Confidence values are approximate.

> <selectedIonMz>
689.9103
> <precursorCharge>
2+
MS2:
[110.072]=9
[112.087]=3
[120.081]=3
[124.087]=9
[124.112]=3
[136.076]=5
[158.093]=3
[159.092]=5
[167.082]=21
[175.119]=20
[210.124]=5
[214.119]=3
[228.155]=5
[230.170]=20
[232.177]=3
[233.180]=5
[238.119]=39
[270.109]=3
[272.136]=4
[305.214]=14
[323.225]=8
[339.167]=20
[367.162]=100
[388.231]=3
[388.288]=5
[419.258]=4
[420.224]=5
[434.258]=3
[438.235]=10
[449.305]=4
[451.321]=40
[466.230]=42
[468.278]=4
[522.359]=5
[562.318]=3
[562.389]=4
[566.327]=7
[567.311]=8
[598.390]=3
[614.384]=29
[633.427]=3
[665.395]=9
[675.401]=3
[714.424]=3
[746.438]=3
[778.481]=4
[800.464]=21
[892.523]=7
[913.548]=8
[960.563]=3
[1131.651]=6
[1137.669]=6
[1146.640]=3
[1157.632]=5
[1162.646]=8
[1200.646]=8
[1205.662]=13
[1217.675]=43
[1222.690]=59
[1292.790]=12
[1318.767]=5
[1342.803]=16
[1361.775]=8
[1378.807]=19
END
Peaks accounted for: y1 +R = 175.12 | y3 +VN = 388.23 | y6 +INV = 714.42 | y8 +FV = 960.56 | b1 +(tmtpro)-N = 419.26 | b2 +F = 566.33 | b3 +V = 665.40 | b4 +I = 778.48 | b5 +N = 892.52 | y1-NH3 = 158.09 | y2-NH3 = 272.14 | precursor = 1378.81 | imm. R-NH3 = 112.09 | imm. F = 120.08 | cleaved tag = 305.21
Candidates, best first:
1. (tmtpro)-NFVINVVNR [probable, 90%]
Modified residues: a TMTpro tag on the N-terminus | Chemical formula: C56[13C]7H104N16[15N]2O16 | Theoretical neutral mass: 1377.8053 Da | Share of listed intensity explained: 14% | Cleavages seen: 7 of 8 | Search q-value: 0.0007

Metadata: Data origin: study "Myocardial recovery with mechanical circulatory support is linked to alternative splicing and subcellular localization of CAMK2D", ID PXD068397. Species of origin: Homo sapiens. Digested with trypsin. Instrument of acquisition: Q Exactive HF-X. Fragment m/z values are singly charged equivalents where a charge could be assigned, and as recorded otherwise.